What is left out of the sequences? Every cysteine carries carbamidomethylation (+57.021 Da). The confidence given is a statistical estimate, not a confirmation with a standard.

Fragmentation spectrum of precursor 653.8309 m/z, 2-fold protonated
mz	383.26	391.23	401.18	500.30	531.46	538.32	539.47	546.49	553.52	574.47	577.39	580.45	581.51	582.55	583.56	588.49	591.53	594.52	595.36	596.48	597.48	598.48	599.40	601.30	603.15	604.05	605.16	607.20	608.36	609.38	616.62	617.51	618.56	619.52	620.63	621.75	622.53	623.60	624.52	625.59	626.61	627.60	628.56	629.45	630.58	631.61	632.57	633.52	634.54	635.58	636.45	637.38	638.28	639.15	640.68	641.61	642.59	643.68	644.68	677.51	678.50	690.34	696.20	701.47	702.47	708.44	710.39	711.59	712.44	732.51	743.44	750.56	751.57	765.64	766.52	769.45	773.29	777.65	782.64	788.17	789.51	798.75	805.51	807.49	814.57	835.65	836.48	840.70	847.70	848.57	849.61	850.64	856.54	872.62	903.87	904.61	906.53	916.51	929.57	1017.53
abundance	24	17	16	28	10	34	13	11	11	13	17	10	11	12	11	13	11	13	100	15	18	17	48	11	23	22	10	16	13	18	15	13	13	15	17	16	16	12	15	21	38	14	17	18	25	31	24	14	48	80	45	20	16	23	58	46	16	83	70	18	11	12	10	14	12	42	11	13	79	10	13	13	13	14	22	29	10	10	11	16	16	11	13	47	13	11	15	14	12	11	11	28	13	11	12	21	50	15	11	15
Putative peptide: [+42.0106]-DGSVVVLGFTDR
Match confidence: 80%
Measured neutral mass: 1305.647 Da
Fragment matches: y3 at 391.23, y4 at 538.32, y5 at 595.36, y6 at 708.44, y7 at 807.49, y8 at 906.53, b4 at 401.18, b5 at 500.30, b6 at 599.40, b7 at 712.44, b8 at 769.45, b9 at 916.51, b10 at 1017.53, y4 iso1 at 539.47, y5 iso1 at 596.48

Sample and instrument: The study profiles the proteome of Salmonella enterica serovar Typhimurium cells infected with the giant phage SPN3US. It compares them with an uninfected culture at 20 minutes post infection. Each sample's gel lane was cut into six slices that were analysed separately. The sample was digested using trypsin. Instrument for these spectra: LTQ Orbitrap Velos. MS2 resolution: low (0.5 m/z tolerance).